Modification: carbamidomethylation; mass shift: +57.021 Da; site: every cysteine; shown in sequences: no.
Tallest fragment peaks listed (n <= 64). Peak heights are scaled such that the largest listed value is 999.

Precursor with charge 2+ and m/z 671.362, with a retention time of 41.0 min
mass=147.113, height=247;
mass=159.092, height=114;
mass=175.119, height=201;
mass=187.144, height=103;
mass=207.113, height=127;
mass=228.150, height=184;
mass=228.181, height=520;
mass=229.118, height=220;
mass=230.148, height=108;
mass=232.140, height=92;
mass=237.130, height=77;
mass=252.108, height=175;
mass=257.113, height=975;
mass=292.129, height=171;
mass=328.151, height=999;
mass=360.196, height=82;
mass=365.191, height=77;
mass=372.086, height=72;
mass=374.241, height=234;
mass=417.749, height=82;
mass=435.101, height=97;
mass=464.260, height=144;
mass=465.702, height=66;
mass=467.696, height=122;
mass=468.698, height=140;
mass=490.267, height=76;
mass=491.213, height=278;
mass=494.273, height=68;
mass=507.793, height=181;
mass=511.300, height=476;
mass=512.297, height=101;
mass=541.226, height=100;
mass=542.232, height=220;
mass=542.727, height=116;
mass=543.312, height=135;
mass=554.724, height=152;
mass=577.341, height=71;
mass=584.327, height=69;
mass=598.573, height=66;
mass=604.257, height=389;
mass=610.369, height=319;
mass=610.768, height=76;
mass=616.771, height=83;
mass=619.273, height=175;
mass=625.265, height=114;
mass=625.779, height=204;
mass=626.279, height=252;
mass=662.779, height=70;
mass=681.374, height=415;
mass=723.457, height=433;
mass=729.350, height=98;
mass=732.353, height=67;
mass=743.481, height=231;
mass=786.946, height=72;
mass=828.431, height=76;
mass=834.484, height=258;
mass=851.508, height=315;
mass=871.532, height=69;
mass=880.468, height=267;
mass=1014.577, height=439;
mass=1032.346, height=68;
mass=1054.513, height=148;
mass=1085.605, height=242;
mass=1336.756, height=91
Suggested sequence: [+27.9949]-DIAYQLVHNIK, probability 90%
Share of listed intensity explained: 54%
Backbone bonds with an ion: 8 of 10
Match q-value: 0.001
Species: Equus caballus
Explained peaks:
mass=147.113, height=247 (y1);
mass=159.092, height=114 (?);
mass=175.119, height=201 (?);
mass=187.144, height=103 (?);
mass=207.113, height=127 (?);
mass=228.150, height=184 (?);
mass=228.181, height=520 (?);
mass=229.118, height=220 (a2);
mass=230.148, height=108 (?);
mass=232.140, height=92 (?);
mass=237.130, height=77 (?);
mass=252.108, height=175 (int HN);
mass=257.113, height=975 (b2);
mass=292.129, height=171 (int YQ);
mass=328.151, height=999 (b3);
mass=360.196, height=82 (?);
mass=365.191, height=77 (int HNI);
mass=372.086, height=72 (?);
mass=374.241, height=234 (y3);
mass=417.749, height=82 (y7-NH3^2);
mass=435.101, height=97 (?);
mass=464.260, height=144 (int LVHN);
mass=465.702, height=66 (?);
mass=467.696, height=122 (?);
mass=468.698, height=140 (?);
mass=490.267, height=76 (?);
mass=491.213, height=278 (b4);
mass=494.273, height=68 (y4-NH3);
mass=507.793, height=181 (y8^2);
mass=511.300, height=476 (y4);
mass=512.297, height=101 (?);
mass=541.226, height=100 (?);
mass=542.232, height=220 (?);
mass=542.727, height=116 (?);
mass=543.312, height=135 (y9^2);
mass=554.724, height=152 (?);
mass=577.341, height=71 (?);
mass=584.327, height=69 (?);
mass=598.573, height=66 (?);
mass=604.257, height=389 (?);
mass=610.369, height=319 (y5);
mass=610.768, height=76 (?);
mass=616.771, height=83 (?);
mass=619.273, height=175 (b5);
mass=625.265, height=114 (?);
mass=625.779, height=204 (?);
mass=626.279, height=252 (?);
mass=662.779, height=70 (?);
mass=681.374, height=415 (?);
mass=723.457, height=433 (y6);
mass=729.350, height=98 (?);
mass=732.353, height=67 (b6);
mass=743.481, height=231 (?);
mass=786.946, height=72 (?);
mass=828.431, height=76 (?);
mass=834.484, height=258 (y7-NH3);
mass=851.508, height=315 (y7);
mass=871.532, height=69 (?);
mass=880.468, height=267 (?);
mass=1014.577, height=439 (y8);
mass=1032.346, height=68 (?);
mass=1054.513, height=148 (?);
mass=1085.605, height=242 (y9);
mass=1336.756, height=91 (?)

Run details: organism=Equus caballus. Sample details: material: spermatozoa (semen pellet). Digestion was done with trypsin. Spectra from Q Exactive HF, fragmentation method HCD.